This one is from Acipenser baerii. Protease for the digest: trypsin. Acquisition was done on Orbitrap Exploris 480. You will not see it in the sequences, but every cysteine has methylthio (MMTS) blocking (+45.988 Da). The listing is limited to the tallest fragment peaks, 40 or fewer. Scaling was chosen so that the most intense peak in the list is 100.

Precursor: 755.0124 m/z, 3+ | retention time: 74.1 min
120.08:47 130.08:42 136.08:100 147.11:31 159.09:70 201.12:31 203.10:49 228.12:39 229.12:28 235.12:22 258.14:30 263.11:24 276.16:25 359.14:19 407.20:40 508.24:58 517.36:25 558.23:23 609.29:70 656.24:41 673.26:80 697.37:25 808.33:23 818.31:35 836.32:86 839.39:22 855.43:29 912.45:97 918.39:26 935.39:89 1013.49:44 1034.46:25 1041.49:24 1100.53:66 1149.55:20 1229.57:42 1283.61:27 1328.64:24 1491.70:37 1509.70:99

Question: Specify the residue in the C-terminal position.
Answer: Lysine (K).

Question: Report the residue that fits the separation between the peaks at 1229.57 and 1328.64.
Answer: The gap is 99.07, which matches valine (V), residue mass 99.07.

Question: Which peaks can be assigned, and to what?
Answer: y(1) +K = 147.11, y(2) +E = 276.16, y(3) +M = 407.20, y(4) +T = 508.24, y(5) +T = 609.29, y(7) +VF = 855.43, y(8) +G = 912.45, y(9) +T = 1013.49, y(10) +S = 1100.53, y(11) +E = 1229.57, y(12) +V = 1328.64, b(3) +WGD = 359.14, b(6) +AGA = 558.23, b(7) +D = 673.26, b(8) +Y = 836.32, b(9) +V = 935.39, b(10) +V = 1034.46, y(2)-18 = 258.14, b(8)-18 = 818.31, internal-VE-28 = 201.12, internal-TT = 203.10, internal-VE = 229.12, immonium F = 120.08, immonium Y = 136.08, immonium W = 159.09

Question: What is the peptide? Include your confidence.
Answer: WGDAGADYVVESTGVFTTMEK
P(correct): 0.99
Other contenders: none close

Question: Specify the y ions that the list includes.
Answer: y1, y2, y3, y4, y5, y7, y8, y9, y10, y11 and y12.

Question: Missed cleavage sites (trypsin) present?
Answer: Missed cleavages: none.